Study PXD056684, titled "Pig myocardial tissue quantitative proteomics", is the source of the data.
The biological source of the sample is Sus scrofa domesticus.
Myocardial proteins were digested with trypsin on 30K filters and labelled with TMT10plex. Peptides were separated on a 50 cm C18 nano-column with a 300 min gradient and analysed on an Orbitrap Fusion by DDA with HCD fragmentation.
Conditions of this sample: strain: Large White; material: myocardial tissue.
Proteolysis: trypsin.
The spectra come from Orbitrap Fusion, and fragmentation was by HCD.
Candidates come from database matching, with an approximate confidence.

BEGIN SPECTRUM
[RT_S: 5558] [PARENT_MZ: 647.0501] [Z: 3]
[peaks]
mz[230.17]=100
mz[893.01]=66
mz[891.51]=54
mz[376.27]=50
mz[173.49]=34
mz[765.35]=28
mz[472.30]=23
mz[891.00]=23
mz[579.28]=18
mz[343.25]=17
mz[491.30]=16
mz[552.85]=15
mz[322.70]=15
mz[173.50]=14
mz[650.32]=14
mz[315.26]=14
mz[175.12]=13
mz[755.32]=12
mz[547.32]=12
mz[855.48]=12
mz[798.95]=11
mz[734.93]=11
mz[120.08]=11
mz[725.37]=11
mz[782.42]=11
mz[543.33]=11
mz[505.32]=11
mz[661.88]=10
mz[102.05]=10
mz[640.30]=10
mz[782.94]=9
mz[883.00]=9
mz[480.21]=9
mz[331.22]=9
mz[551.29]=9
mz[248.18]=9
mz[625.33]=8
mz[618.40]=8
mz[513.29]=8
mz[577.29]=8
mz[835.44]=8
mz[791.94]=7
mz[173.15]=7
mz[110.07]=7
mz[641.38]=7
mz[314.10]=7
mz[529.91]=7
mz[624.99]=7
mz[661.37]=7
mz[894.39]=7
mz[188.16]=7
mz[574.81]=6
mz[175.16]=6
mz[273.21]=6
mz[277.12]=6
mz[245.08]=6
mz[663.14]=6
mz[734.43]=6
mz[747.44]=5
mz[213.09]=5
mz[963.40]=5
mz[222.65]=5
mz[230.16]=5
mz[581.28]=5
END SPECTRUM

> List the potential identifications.
[TMT6plex]-IEAYEK[TMT6plex]ELEK[TMT6plex] (prob. 99%)

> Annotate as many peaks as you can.
376.27: y(1)
505.32: y(2)
618.40: y(3)
747.44: y(4)
552.85: y(5)(2+)
734.43: y(8)(2+)
798.95: y(9)(2+)
343.25: b(1)
472.30: b(2)
543.33: b(3)
835.44: b(5)
661.37: b(7)(2+)
315.26: a(1)
641.38: precursor-NH3(3+)
102.05: Imm-E
230.17: cleaved tag
661.88: b(7)(2+)+i

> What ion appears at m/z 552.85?
The signal at m/z 552.85 is annotated y(5)(2+): the last 5 residues (KELEK), charge 2+.

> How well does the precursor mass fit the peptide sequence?
By calculation the m/z is 647.0500, which means an error of +0.1 ppm.

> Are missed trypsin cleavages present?
The sequence shows 1: after K6.

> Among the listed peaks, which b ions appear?
b1, b2, b3, b5 and b7.